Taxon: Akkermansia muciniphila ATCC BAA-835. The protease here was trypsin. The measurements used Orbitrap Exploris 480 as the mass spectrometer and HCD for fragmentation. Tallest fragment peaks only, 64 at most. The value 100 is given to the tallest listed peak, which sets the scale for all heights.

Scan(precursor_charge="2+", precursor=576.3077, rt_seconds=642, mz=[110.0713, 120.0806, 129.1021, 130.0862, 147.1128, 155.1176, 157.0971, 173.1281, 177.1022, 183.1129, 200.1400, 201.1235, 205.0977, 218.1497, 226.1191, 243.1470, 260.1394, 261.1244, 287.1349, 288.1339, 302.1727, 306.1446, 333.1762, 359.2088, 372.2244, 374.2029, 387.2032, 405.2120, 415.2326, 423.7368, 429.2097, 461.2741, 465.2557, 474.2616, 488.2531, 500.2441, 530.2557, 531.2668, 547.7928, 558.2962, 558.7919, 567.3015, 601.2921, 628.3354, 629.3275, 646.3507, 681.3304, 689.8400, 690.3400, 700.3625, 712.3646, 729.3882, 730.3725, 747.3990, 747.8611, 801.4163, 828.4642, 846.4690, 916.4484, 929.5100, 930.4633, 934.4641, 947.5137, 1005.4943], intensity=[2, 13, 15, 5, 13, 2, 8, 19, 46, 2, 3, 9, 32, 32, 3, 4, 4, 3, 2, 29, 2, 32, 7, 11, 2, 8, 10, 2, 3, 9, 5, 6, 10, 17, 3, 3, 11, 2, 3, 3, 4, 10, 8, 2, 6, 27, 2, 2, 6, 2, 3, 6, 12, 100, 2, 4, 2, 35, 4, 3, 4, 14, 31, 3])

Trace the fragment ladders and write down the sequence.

A precursor at m/z 576.3077 with charge 2+ means a neutral mass of 1150.601 Da.

y series, reading in from the C-terminus, initial value water plus a proton (19.018):
y1 147.1128: +128.0950 = K
y2 218.1497: +71.0369 = A
y3 333.1762: +115.0265 = D
y4 461.2741: +128.0979 = K
y6 646.3507: +185.0766 = possibly A + N, or G + Q
y7 747.3990: +101.0483 = T
y8 846.4690: +99.0700 = V
y9 947.5137: +101.0447 = T
Remainder from the last y ion to MH+: 204.09 = possibly F + G

From the N-terminus, the b series, with one proton (1.007) as its origin:
b2 205.0977: +204.0904 = possibly F + G
b3 306.1446: +101.0469 = T
b4 405.2120: +99.0674 = V
b 934.4641: +529.2521 = a gap of unknown composition
b 1005.4943: +71.0302 = A
Last b -> MH+ - H2O (whole peptide): 128.10 = K

Putting the steps together: {204.0904}TVT{185.0766}KDAK. This is not a full sequence.

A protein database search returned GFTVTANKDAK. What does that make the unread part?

204.0904 Da is GF, whose residues add up to 204.090.
185.0766 Da is AN, whose residues add up to 185.080.
Its calculated mass is 1150.598 Da, and the precursor gives 1150.601.

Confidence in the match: 99%
Assigned peaks: 147.1128: y1, 218.1497: y2, 333.1762: y3, 461.2741: y4, 646.3507: y6, 747.3990: y7, 374.2029: y7++, 846.4690: y8, 423.7368: y8++, 947.5137: y9, 474.2616: y9++, 547.7928: y10++, 205.0977: b2, 306.1446: b3, 405.2120: b4, 934.4641: b9, 1005.4943: b10, 129.1021: y1-H2O, 130.0862: y1-NH3, 200.1400: y2-H2O, 201.1235: y2-NH3, 628.3354: y6-H2O, 629.3275: y6-NH3, 729.3882: y7-H2O, 730.3725: y7-NH3, 828.4642: y8-H2O, 929.5100: y9-H2O, 465.2557: y9-H2O++, 288.1339: b3-H2O, 387.2032: b4-H2O, 488.2531: b5-H2O, 916.4484: b9-H2O, 177.1022: a2, 567.3015: precursor-H2O++, 243.1470: int(NK), 287.1349: int(TAN), 302.1727: int(TVT), 415.2326: int(TANK), 429.2097: int(ANKD), 120.0806: Imm-F